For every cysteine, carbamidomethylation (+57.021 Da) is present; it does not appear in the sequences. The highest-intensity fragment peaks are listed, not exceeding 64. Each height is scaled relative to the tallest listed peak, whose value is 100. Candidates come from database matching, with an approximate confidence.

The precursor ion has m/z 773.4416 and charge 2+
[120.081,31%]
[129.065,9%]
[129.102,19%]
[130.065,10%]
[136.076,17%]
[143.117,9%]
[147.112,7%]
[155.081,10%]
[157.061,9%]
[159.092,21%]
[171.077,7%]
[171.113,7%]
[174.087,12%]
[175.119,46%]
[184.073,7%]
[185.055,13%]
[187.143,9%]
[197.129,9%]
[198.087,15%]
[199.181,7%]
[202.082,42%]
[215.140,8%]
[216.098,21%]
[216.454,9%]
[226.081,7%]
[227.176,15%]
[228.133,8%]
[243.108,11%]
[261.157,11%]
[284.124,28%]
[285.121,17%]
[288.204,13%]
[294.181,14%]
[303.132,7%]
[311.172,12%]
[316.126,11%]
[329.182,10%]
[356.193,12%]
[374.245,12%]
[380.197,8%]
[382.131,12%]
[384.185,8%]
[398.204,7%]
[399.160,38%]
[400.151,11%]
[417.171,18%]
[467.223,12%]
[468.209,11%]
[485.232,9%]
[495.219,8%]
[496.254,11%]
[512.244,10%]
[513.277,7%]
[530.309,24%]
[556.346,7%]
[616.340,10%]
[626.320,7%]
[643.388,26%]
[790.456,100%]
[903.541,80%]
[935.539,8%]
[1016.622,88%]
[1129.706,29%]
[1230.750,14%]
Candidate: NSNTLLIFINQIR [high]
Mods: none
Cleavages seen: 10 of 12
Source protein: Protein RecA (recA, B4EUV6)
Location: 185-197
Matched peaks: {"120.081": "imm(F)", "174.087": "a2", "175.119": "y1", "184.073": "b2-H2O", "185.055": "b2-NH3", "187.143": "internal TL-CO", "197.129": "internal TL-H2O", "198.087": "internal NT-H2O", "199.181": "internal LL-CO", "202.082": "b2", "215.140": "internal TL", "216.098": "internal NT", "227.176": "internal LL", "228.133": "internal IN", "243.108": "internal NQ", "261.157": "internal IF", "288.204": "y2", "311.172": "internal NTL-H2O", "316.126": "b3", "329.182": "internal NTL", "356.193": "internal INQ", "374.245": "internal LIF", "399.160": "b4-H2O", "417.171": "b4", "512.244": "b5-H2O", "513.277": "y4-NH3", "530.309": "y4", "643.388": "y5", "790.456": "y6", "903.541": "y7", "1016.622": "y8", "1129.706": "y9", "1230.750": "y10"}

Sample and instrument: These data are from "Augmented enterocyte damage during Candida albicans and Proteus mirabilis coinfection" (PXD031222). Species listed for the study: Candida albicans and Proteus mirabilis HI4320. Conditions of this sample: strain: HI4320; medium: KBM cell culture medium; treatment: none (unconditioned medium); time: 5 h. Protease for the digest: trypsin. Data were collected on Q Exactive HF.